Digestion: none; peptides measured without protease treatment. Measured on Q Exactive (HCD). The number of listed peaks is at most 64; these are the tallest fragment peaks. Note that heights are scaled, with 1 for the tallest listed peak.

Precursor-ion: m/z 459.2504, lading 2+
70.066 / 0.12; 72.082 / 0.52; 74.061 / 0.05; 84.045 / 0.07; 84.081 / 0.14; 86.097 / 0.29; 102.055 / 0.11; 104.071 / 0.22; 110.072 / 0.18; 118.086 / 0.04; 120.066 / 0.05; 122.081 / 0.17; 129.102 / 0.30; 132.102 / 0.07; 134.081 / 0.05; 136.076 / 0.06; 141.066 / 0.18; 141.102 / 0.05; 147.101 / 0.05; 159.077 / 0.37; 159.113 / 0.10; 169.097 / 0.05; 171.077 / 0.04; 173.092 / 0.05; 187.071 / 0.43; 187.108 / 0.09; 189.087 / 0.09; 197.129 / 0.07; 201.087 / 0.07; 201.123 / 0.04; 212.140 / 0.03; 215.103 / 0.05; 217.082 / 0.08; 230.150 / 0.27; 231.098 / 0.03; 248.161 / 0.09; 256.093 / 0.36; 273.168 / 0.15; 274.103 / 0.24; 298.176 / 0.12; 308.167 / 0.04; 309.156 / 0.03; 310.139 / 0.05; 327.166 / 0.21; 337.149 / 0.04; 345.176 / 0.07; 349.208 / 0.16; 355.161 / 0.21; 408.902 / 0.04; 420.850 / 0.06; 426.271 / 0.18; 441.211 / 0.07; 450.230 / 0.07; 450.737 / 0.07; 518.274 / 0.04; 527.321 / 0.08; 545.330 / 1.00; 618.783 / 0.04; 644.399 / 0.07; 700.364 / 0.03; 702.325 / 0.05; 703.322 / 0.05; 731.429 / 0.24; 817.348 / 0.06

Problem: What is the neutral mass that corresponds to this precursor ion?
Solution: It comes to 916.486 Da, via (m/z − 1.00728) × 2.

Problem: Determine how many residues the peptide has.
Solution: Peptide length = 9 residues.

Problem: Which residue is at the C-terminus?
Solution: T = threonine.

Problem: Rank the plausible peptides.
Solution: GESVPVTKT (firm)

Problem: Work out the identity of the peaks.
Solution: 120.066 = y1; 248.161 = y2; 349.208 = y3; 545.330 = y5; 273.168 = y5^2; 644.399 = y6; 731.429 = y7; 187.071 = b2; 274.103 = b3; 102.055 = y1-18; 230.150 = y2-18; 527.321 = y5-18; 256.093 = b3-18; 355.161 = b4-18; 159.077 = a2; 450.737 = precursor-17^2; 159.113 = internal-SV-28; 169.097 = internal-SV-18; 187.108 = internal-SV; 189.087 = internal-ES-28; 197.129 = internal-VP; 201.123 = internal-VT; 217.082 = internal-ES; 298.176 = internal-PVT; 426.271 = internal-PVTK; 70.066 = immonium P; 72.082 = immonium V; 74.061 = immonium T; 84.045 = immonium E-18; 84.081 = immonium K-17

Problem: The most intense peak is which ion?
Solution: m/z 545.330 is identified as y5, representing the last 5 residues (PVTKT), charge 1+.

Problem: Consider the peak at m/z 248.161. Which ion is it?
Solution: The m/z 248.161 peak is y2, meaning the last 2 residues (KT), charge 1+.